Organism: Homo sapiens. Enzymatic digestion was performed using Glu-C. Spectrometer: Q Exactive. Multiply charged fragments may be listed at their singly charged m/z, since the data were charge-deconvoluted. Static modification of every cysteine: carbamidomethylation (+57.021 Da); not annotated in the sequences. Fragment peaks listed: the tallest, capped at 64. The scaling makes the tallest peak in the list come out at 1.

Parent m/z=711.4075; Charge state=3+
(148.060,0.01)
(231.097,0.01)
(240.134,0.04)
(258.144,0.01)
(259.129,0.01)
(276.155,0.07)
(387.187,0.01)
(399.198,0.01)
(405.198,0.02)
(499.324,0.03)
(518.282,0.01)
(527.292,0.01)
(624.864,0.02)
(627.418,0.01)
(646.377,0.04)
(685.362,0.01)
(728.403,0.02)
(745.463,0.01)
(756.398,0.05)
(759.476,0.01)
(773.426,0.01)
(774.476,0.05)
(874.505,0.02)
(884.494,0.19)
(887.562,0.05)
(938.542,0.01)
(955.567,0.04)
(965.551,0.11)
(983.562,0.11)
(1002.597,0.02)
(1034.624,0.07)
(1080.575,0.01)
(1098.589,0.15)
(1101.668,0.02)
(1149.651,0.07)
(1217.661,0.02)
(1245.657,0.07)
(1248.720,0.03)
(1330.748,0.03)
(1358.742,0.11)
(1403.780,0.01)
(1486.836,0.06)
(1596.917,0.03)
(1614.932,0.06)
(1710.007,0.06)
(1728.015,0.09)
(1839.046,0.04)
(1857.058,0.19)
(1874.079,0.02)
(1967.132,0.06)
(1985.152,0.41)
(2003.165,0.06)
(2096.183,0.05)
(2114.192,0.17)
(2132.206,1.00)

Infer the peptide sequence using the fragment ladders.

In neutral form, the 3+ precursor at m/z 711.4075 has a mass of 2131.201 Da.

Start at 19.018 (water plus a proton) and follow the y series from the C-terminus:
y1 148.060: +129.042 = E
y2 276.155: +128.095 = K
y3 405.198: +129.043 = E
y4 518.282: +113.084 = L/I
y5 646.377: +128.095 = K
y6 774.476: +128.099 = K
y7 887.562: +113.086 = L/I
y8 1034.624: +147.062 = F
y9 1149.651: +115.027 = D
y10 1248.720: +99.069 = V
Delta (MH+ - last y): 883.49 = a gap of unknown composition

Beginning at a proton (1.007), read the b ions from the N-terminus:
b(n) 399.198: +398.191 = a gap of unknown composition
b(n) 527.292: +128.094 = K
b(n) 685.362: +158.070 = maybe A + S, or G + T; order not shown
b(n) 756.398: +71.036 = A
b(n) 884.494: +128.096 = K
b(n) 983.562: +99.068 = V
b(n) 1098.589: +115.027 = D
b(n) 1245.657: +147.068 = F
b(n) 1358.742: +113.085 = L/I
b(n) 1486.836: +128.094 = K
b(n) 1614.932: +128.096 = K
b(n) 1728.015: +113.083 = L/I
b(n) 1857.058: +129.043 = E
b(n) 1985.152: +128.094 = K
From the final b ion to the full peptide (MH+, water subtracted): 129.05 = E

Together the steps give <398.191>K<158.070>AKVDFLKKLEKE, with each open stretch written as its mass. L = Leu or Ile.

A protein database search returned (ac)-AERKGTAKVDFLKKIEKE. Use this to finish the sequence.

(ac)-AER accounts for the 398.191 gap (calc. 398.191).
GT accounts for the 158.070 gap (calc. 158.069).
Its calculated mass is 2131.200 Da, and the precursor gives 2131.201.

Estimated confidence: 99%
Annotation:
148.060 → y1
258.144 → y2-H2O
259.129 → y2-NH3
276.155 → y2
387.187 → y3-H2O
399.198 → b3
405.198 → y3
499.324 → int KKIE
518.282 → y4
527.292 → b4
624.864 → y10++
646.377 → y5
685.362 → b6
728.403 → a7
756.398 → b7
774.476 → y6
884.494 → b8
887.562 → y7
955.567 → a9
965.551 → b9-H2O
983.562 → b9
1034.624 → y8
1080.575 → b10-H2O
1098.589 → b10
1149.651 → y9
1217.661 → a11
1245.657 → b11
1248.720 → y10
1330.748 → a12
1358.742 → b12
1486.836 → b13
1596.917 → b14-H2O
1614.932 → b14
1710.007 → b15-H2O
1728.015 → b15
1839.046 → b16-H2O
1857.058 → b16
1967.132 → b17-H2O
1985.152 → b17
2132.206 → precursor